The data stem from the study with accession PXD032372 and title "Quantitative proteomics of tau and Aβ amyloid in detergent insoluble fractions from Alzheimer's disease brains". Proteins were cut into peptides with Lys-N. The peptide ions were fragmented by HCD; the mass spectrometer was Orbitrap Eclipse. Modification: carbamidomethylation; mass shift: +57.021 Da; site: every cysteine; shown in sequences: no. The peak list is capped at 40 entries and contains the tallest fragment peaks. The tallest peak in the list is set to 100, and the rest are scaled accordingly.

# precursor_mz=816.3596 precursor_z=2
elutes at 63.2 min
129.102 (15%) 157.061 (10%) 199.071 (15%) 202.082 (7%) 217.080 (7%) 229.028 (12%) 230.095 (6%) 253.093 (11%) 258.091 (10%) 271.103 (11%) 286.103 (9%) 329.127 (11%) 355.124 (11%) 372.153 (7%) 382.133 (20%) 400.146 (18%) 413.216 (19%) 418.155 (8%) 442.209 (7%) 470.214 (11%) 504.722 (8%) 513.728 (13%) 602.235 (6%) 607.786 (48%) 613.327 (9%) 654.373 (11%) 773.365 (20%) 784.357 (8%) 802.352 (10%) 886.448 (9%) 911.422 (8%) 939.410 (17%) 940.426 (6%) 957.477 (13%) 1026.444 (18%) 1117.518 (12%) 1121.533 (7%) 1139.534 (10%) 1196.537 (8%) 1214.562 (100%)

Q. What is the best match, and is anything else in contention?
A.
1. GGSSEPCALCSLHSIG	99%

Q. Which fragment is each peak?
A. 199.071 -> int SE-H2O, 202.082 -> b3, 217.080 -> int SE, 230.095 -> int PC-CO, 258.091 -> int PC, 271.103 -> b4-H2O, 329.127 -> int PCA, 400.146 -> b5-H2O, 413.216 -> y4, 418.155 -> b5, 442.209 -> int PCAL, 607.786 -> y11++, 613.327 -> y6, 773.365 -> y7, 886.448 -> y8, 957.477 -> y9, 1117.518 -> y10, 1196.537 -> y11-H2O, 1214.562 -> y11

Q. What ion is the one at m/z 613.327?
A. The ion observed at m/z 613.327 is y6. It represents the last 6 residues (SLHSIG), charge 1+.

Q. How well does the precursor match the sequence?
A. We calculate m/z 816.3612, so the error is -2.0 ppm.